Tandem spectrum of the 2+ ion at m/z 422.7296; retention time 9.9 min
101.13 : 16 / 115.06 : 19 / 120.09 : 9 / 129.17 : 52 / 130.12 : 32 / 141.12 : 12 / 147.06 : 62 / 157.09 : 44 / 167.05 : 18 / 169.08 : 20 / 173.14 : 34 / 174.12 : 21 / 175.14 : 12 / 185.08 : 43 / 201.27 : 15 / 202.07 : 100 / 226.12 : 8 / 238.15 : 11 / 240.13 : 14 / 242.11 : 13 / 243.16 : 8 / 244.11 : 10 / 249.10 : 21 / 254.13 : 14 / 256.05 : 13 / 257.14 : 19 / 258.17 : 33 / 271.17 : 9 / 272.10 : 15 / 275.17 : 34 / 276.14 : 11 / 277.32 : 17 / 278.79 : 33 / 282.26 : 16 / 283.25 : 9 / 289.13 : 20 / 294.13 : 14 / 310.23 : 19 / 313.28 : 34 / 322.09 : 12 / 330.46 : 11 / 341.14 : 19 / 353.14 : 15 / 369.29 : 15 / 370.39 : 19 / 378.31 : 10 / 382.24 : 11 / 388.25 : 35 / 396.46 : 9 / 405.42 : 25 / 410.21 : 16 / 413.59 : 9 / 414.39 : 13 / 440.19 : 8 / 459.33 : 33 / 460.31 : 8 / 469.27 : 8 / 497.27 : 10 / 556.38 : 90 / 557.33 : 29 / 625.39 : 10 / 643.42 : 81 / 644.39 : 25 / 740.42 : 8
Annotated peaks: 129.17 is y1-H2O, 147.06 is y1, 185.08 is b2-NH3, 202.07 is b2, 257.14 is y2-H2O, 258.17 is y2-NH3, 271.17 is b3-H2O, 272.10 is b3-NH3, 275.17 is y2, 278.79 is y5++, 289.13 is b3, 388.25 is y3, 440.19 is b5-NH3, 459.33 is y4, 460.31 is y4 13C, 556.38 is y5, 557.33 is y5 13C, 625.39 is y6-H2O, 643.42 is y6, 644.39 is y6 13C, 740.42 is y7-NH3
Putative IDs:
#1 SNSPALQK: very strong
Modifications: none; Chemical formula: C35H61N11O13; Calculated monoisotopic mass: 843.4450 Da; Intensity explained: 52%; Protein match: Small ribosomal subunit protein uS12 (rpsL, B8I5N5); Residues: 19-26; Species: Ruminiclostridium cellulolyticum; Measured neutral mass: 843.445 Da; Residues the ladder does not order: S1-N2

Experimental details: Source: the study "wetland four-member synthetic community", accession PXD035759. Recorded for this sample: organism: Ruminiclostridium cellulolyticum + Desulfovibrio vulgaris + Methanospirillum hungatei + Methanosaeta concilii; strain: H10 + Hildenborough + JF-1 + GP6; material: cells (quad-culture cell pellet); medium: modified VM medium with 10 g/L cellulose. Digestion of the proteins employed trypsin. Peptides were fragmented with HCD and the spectra were recorded on LTQ Orbitrap Elite. Fragment tolerance: 0.5 m/z.